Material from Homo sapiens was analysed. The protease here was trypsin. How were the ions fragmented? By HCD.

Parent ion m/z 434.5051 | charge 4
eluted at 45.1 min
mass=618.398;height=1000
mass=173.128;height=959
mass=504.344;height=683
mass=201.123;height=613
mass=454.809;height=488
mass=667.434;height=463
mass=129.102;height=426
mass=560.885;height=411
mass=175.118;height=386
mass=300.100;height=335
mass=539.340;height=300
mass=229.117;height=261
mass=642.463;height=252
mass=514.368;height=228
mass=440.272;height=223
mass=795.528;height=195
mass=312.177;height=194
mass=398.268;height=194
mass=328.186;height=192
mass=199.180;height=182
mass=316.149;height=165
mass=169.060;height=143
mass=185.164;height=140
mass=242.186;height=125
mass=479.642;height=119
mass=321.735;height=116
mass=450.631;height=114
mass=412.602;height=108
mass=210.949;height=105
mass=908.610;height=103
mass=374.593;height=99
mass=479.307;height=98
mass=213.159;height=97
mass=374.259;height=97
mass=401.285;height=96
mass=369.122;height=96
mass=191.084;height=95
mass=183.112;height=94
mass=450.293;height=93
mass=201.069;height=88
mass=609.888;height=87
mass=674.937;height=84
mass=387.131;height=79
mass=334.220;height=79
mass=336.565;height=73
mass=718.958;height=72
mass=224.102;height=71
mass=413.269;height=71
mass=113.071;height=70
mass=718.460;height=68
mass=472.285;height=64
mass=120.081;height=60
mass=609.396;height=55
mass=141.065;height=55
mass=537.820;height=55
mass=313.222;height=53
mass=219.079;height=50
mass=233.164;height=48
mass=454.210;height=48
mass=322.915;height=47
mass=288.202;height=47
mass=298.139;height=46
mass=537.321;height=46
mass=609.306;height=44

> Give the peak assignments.
y1	175.118
y2	312.177
y3	440.272
y4	539.340
y5	667.434
y5++	334.220
y6	795.528
y6++	398.268
y7	908.610
y7++	454.809
y8++	504.344
y8+++	336.565
y9++	560.885
y9+++	374.259
y10++	618.398
y10+++	412.602
y11++	674.937
y11+++	450.293
y12++	718.460
y12+++	479.307
b2	169.060
b3	300.100
b4	387.131
y10-H2O++	609.396
y10-NH3++	609.888
b4-H2O	369.122
a2	141.065
int(SL-CO)	173.128
int(SL-H2O)	183.112
int(IV-CO)	185.164
int(MS-CO)	191.084
int(MS-H2O)	201.069
int(SL)	201.123
int(IV)	213.159
int(MS)	219.079
int(LD)	229.117
int(LK)	242.186
int(SLD-H2O)	298.139
int(SLD)	316.149
int(DIV)	328.186
y9+++ 13C	374.593
y11+++ 13C	450.631
y12+++ 13C	479.642
y12++ 13C	718.958

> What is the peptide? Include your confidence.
{"(pyro)-QGMSLDIVLKKVKHR": 0.99}

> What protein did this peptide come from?
PRKCA-binding protein (PICK1, Q9NRD5), residues 110 to 124.

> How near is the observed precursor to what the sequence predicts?
Calculated m/z: 434.5066; error: -3.5 ppm.

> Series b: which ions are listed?
b2, b3 and b4.